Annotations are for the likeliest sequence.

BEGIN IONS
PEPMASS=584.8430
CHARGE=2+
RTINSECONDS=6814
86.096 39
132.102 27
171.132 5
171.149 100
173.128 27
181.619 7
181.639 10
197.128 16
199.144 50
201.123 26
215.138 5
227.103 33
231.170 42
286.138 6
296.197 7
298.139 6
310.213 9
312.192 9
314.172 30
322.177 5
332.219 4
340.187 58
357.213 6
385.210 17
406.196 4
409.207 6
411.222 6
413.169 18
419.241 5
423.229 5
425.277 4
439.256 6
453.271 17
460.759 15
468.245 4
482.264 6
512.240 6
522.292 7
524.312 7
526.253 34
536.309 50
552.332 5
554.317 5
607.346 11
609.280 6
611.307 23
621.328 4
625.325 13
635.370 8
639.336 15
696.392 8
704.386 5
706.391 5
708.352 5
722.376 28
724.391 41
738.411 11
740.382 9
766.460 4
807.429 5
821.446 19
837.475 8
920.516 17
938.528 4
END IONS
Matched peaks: {"132.102": "y1", "231.170": "y2", "332.219": "y3", "199.144": "b2", "314.172": "b3", "385.210": "b4", "482.264": "b5", "611.307": "b6", "724.391": "b7", "837.475": "b8", "938.528": "b9", "766.460": "y7-H2O", "706.391": "b7-H2O", "920.516": "b9-H2O", "171.149": "a2", "357.213": "a4", "696.392": "a7", "173.128": "int(TV-CO)", "197.128": "int(LT-H2O)", "201.123": "int(TV)", "215.138": "int(LT)", "227.103": "int(PE)", "286.138": "int(VDA)", "298.139": "int(APE)", "322.177": "int(PEI-H2O)", "340.187": "int(PEI)", "413.169": "int(DAPE)", "453.271": "int(PEIL)", "554.317": "int(PEILT)", "86.096": "immonium L/I"}
Sequence: VVDAPEILTVL 99%
PTMs: none
Chemical formula: C54H93N11O17
Theoretical neutral mass: 1167.6751 Da
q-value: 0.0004
Protein: 26S proteasome non-ATPase regulatory subunit 6 homolog (RPN7, Q93Y35)
Residues: 238-248
Taxon: Arabidopsis thaliana
Observed mass: 1167.671 Da
Cleavage: one end was not made by the enzyme
Stretches of unproven order: none

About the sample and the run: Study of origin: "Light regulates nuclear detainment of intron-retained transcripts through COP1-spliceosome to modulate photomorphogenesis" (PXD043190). Organism: Arabidopsis thaliana. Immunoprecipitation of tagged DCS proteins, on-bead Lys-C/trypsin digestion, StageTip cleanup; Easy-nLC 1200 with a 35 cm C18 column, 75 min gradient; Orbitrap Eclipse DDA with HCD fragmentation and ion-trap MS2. Sample details: genotype: DCS2 overexpression (YFP tag); treatment: immunoprecipitation bait DCS2 (YFP tag). For digestion, trypsin was used. Which fragmentation method? HCD.